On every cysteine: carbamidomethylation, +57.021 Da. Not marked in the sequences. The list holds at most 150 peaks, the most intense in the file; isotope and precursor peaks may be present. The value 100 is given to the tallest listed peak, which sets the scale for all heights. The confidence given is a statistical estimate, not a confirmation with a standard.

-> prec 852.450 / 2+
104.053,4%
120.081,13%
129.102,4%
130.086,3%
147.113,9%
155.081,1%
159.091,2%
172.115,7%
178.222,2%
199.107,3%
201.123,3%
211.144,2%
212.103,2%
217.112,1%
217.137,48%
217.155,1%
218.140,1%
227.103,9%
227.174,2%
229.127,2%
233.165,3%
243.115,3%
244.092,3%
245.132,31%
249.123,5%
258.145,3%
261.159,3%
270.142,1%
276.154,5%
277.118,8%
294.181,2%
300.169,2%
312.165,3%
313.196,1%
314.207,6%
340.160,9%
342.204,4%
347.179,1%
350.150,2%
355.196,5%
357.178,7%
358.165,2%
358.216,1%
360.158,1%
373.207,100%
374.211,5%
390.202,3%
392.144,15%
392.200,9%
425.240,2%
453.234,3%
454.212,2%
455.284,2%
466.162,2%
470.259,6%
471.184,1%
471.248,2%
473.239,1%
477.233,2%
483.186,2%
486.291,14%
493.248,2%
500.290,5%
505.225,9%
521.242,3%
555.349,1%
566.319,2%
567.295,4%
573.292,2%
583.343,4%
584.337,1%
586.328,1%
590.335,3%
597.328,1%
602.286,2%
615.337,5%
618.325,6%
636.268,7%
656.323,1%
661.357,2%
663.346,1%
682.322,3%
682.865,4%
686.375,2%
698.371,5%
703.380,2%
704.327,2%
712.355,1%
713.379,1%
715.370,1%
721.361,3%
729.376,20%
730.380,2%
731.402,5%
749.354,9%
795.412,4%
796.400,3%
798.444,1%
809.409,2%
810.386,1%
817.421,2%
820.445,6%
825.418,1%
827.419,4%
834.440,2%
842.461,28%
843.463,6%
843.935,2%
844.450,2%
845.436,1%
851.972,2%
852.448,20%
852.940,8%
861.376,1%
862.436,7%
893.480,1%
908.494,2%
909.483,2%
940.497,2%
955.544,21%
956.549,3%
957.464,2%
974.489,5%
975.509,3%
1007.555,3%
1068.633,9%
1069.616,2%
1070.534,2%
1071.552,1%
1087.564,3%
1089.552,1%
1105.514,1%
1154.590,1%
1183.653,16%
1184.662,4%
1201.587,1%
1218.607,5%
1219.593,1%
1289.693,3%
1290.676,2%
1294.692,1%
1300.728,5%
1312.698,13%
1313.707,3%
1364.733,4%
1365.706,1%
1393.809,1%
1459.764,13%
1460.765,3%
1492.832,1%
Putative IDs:
#1 MLFEDLLLNEIPEK (0.99)
Molecular formula: C78H126N16O24S
Calculated monoisotopic mass: 1702.8852 Da
Bond coverage: 12 of 13
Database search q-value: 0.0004
Cleavage: one end was not made by the enzyme
Ions assigned: y3 373.207; a2 217.137; b2 245.132; y7 842.461; y8 955.544; precursor 2+ 852.448; y6 729.376; y10 1183.653; internal FED 392.144; y4 486.291; y12 1459.764; y11 1312.698; F immonium 120.081; y1 147.113; b3 392.200; y9 1068.633; b6 749.354; internal LFED 505.225; internal PE 227.103; precursor 2+ 13C 852.940; internal FE 277.118; b7 862.436; b5 636.268; internal LNE 357.178; internal LLNE 470.259; y7 13C 843.463; y3 13C 374.211; b10 1218.607; y2 276.154; y5 615.337; internal FE-CO 249.123; y3-H2O 355.196; M immonium 104.053; internal DLL 342.204; y10 13C 1184.662; y1-H2O 129.102; y8 13C 956.549; y11 13C 1313.707; internal LF-CO 233.165; y12 13C 1460.765; y2-H2O 258.145; internal NE 244.092; y1-NH3 130.086; a6 721.361; internal LFE 390.202; internal PE-CO 199.107; internal LF 261.159; b4 521.242; y6 13C 730.380; a7 834.440; internal EDL 358.165; internal LL 227.174; precursor-NH3 2+ 13C 844.450; precursor-NH3 2+ 843.935; a4 493.248; internal DLLL 455.284; internal IP 211.144; internal EDLL 471.248; y6-NH3 712.355; b10-NH3 1201.587; a2 13C 218.140; b10 13C 1219.593; b9-H2O 1071.552; y5-H2O 597.328; y11-H2O 1294.692

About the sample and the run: Acquisition details: instrument Orbitrap Fusion ETD, fragmentation HCD. The peptides are synthetic standards.